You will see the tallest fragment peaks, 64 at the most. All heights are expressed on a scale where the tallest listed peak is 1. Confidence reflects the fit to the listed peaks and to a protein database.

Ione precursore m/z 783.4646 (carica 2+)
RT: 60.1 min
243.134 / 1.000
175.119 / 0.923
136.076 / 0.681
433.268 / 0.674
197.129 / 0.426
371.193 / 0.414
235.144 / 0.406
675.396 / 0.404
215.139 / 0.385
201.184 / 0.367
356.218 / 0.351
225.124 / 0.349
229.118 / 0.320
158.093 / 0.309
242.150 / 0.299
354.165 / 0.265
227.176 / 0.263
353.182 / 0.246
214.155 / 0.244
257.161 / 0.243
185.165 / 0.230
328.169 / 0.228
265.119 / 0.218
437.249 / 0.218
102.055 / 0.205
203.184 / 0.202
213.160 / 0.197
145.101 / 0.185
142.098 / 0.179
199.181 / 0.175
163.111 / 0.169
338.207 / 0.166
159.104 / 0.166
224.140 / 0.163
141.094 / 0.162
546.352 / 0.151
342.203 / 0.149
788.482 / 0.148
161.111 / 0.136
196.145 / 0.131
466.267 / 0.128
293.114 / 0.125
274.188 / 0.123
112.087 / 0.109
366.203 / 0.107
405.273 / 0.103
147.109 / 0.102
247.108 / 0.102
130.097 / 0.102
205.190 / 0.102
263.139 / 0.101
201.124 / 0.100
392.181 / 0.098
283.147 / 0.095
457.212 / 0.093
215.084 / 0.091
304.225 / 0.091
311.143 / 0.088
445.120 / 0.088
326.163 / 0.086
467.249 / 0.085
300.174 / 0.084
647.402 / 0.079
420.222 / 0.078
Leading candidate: (itraq8)-QLELLVEYVR (99%)
Modified residues: an iTRAQ 8-plex tag on the N-terminus
Formula: C65[13C]7H120N17[15N]O20
Calculated mass: 1564.9131 Da
Bonds covered: 7 of 9
Precursor neutral mass: 1564.915 Da
Peak labels: y1 = 175.119 | y2 = 274.188 | y3 = 437.249 | b1 = 433.268 | b2 = 546.352 | b3 = 675.396 | b4 = 788.482 | y1-NH3 = 158.093 | y2-NH3 = 257.161 | y3-NH3 = 420.222 | a1 = 405.273 | a3 = 647.402 | internal LEL-H2O = 338.207 | internal LVE = 342.203 | internal LEL = 356.218 | internal VEY = 392.181 | imm(E) = 102.055 | imm(R-NH3) = 112.087 | imm(Y) = 136.076

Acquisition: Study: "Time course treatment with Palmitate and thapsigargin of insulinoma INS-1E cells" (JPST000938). The sample under study is from Rattus rattus. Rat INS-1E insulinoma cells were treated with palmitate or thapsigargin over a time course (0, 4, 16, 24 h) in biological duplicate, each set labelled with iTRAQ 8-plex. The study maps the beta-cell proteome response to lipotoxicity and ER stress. Sample details: material: INS-1E insulinoma cells; strain: INS-1E. The protease here was trypsin. Instrument: LTQ Orbitrap Velos, HCD.